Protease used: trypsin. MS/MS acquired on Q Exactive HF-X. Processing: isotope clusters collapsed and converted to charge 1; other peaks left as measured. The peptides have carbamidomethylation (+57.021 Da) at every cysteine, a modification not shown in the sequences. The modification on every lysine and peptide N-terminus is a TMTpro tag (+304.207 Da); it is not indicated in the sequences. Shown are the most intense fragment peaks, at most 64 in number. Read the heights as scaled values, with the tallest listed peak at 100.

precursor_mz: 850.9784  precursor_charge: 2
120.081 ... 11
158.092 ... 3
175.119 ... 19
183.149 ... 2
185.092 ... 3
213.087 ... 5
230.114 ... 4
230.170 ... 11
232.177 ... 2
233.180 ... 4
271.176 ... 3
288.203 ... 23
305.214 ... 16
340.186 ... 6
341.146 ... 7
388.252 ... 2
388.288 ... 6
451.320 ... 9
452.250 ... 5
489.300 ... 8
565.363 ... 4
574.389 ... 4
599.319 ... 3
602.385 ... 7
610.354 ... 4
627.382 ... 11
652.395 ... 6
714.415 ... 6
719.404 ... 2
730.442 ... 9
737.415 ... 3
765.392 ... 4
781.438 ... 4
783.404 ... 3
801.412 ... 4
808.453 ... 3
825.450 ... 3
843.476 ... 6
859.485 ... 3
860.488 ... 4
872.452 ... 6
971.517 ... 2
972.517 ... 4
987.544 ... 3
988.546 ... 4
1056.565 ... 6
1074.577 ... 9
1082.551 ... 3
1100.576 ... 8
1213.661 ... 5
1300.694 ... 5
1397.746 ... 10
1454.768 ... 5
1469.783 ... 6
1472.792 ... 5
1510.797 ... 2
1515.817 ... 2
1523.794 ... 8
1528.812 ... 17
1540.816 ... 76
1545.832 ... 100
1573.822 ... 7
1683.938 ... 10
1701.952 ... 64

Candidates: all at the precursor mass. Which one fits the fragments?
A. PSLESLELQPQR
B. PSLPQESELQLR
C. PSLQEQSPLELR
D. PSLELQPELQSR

C

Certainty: 0.99
Peak identities:
  175.119 y(1) +R
  288.203 y(2) +L
  627.382 y(5) +PLE
  714.415 y(6) +S
  971.517 y(8) +EQ
  489.300 b(2) +PS
  602.385 b(3) +L
  730.442 b(4) +Q
  859.485 b(5) +E
  987.544 b(6) +Q
  1074.577 b(7) +S
  158.092 y(1)-NH3
  271.176 y(2)-NH3
  610.354 y(5)-NH3
  825.450 y(7)-NH3
  1082.551 y(9)-NH3
  1056.565 b(7)-H2O
  574.389 a(3)
  340.186 int(PLE)
  305.214 tag ion